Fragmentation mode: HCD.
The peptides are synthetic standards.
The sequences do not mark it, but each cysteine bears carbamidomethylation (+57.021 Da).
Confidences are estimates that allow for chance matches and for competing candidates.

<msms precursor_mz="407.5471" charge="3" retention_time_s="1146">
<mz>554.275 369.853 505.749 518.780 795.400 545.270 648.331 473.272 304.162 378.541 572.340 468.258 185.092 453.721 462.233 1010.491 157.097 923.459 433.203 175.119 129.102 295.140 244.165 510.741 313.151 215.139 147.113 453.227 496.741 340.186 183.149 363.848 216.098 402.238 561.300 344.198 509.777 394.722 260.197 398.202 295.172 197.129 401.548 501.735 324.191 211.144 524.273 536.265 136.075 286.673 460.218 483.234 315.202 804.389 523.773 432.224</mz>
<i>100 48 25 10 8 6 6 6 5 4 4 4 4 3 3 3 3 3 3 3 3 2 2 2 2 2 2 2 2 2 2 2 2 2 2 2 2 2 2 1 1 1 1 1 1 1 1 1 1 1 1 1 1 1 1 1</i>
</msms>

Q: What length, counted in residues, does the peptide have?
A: Length: 10 residues.

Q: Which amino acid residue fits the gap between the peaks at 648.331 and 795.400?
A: The distance between the peaks is 147.069, which fits the residue mass of phenylalanine (F), 147.068.

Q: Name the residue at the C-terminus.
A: R, arginine.

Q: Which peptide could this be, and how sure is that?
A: IPSQFSKEER (high)

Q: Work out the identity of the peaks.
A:
157.10 internal PS-CO
175.12 y1
183.15 a2
185.09 internal PS
211.14 b2
216.10 internal SQ
295.14 internal PSQ-H2O
304.16 y2
313.15 internal PSQ
369.85 y9+++
394.72 b7++
398.20 y6++
401.55 precursor-H2O+++
433.20 y3
453.23 y7-H2O++
453.72 y7-NH3++
460.22 internal PSQF
462.23 y7++
496.74 y8-H2O++
505.75 y8++
545.27 y9-H2O++
554.28 y9++
561.30 y4
648.33 y5
795.40 y6
923.46 y7
1010.49 y8